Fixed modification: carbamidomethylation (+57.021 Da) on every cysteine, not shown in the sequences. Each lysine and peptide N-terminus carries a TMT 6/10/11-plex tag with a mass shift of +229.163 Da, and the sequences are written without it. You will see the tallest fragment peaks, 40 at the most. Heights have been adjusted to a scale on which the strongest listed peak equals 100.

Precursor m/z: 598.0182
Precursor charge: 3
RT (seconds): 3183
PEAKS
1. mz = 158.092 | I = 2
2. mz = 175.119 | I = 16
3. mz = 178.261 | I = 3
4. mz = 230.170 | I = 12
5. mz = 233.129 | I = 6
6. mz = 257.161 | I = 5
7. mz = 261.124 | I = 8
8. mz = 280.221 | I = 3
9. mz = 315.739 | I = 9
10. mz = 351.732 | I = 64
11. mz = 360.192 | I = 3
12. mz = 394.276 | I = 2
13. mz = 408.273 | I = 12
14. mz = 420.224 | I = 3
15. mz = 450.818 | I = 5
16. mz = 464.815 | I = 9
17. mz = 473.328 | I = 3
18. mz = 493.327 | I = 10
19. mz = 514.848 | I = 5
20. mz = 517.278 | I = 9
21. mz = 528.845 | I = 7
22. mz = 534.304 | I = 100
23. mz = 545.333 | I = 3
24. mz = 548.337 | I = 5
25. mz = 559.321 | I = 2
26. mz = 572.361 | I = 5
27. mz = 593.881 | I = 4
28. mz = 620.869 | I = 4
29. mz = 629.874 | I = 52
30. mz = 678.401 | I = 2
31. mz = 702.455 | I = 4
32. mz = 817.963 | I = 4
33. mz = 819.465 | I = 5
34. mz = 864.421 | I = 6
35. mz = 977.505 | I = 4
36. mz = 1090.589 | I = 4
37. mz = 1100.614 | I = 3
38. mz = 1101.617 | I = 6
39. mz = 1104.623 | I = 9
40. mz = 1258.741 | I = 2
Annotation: 175.119 -> y1 | 534.304 -> y4 | 864.421 -> y8 | 977.505 -> y9 | 1090.589 -> y10 | 702.455 -> b2 | 351.732 -> b2²⁺ | 408.273 -> b3²⁺ | 464.815 -> b4²⁺ | 493.327 -> b5²⁺ | 528.845 -> b6²⁺ | 572.361 -> b7²⁺ | 1258.741 -> b8 | 629.874 -> b8²⁺ | 678.401 -> b9²⁺ | 158.092 -> y1-NH3 | 257.161 -> y2-NH3 | 420.224 -> y3-NH3 | 517.278 -> y4-NH3 | 620.869 -> b8-H2O²⁺ | 233.129 -> internal-PY-CO | 261.124 -> internal-PY | 360.192 -> internal-PYV | 230.170 -> intact tag
Rank 1: KDILGASDPYVR (confidence 99%)
Mods: only the fixed ones
Theoretical neutral mass: 1791.0296 Da
Observed mass: 1791.033 Da
Order taken from the database: K1-D2, Y10-V11

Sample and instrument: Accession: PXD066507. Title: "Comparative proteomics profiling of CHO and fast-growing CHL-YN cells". The analysed material came from Cricetulus griseus. Experimental condition: tmt channels: CHO-K1-IgG cells, CHL-YN-IgG cells, lung tissue (triplicates); fraction: 12. Peptides were produced with trypsin as the protease. Spectra were recorded on Orbitrap Fusion Lumos using HCD fragmentation.